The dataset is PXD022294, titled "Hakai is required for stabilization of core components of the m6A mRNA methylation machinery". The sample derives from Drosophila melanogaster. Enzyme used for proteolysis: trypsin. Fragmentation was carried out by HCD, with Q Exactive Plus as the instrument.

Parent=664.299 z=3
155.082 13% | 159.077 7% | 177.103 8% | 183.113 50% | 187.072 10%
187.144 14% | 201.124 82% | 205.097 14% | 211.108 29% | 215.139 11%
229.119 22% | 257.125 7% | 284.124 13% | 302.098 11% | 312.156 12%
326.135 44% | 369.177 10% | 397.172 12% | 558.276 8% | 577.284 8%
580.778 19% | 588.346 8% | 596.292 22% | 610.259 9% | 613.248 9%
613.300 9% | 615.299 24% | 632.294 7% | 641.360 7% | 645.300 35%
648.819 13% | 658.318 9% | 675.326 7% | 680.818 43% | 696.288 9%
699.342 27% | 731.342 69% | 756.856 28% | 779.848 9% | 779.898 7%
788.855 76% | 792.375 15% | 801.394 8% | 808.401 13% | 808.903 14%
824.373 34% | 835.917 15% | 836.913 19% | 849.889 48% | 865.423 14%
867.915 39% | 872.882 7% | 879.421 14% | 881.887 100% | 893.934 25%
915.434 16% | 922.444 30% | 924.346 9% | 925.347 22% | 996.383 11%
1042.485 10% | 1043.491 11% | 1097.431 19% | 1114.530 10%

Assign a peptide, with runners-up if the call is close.
* EVDADTAQ(+0.98)AEREPQQM(+15.99)R [98%]

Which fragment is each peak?
159.08 -> DA-CO internal, 187.07 -> DA internal, 201.12 -> a2, 211.11 -> b2-H2O, 229.12 -> b2, 257.13 -> QQ internal, 302.10 -> DAD internal, 326.14 -> b3-H2O, 397.17 -> b4-H2O, 580.78 -> y9++, 613.25 -> b6-H2O, 613.30 -> y10-CH4SO++, 645.30 -> y10++, 648.82 -> y11-CH4SO++, 675.33 -> y5, 680.82 -> y11++, 699.34 -> y12-CH4SO++, 731.34 -> y12++, 756.86 -> y13-CH4SO++, 779.85 -> y13-H2O++, 788.86 -> y13++, 792.38 -> y14-CH4SO++, 824.37 -> y14++, 849.89 -> y15-CH4SO++, 872.88 -> y15-H2O++, 881.89 -> y15++

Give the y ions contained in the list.
y5, y9, y10, y11, y12, y13, y14 and y15.

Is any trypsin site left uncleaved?
Missed after R11; count 1.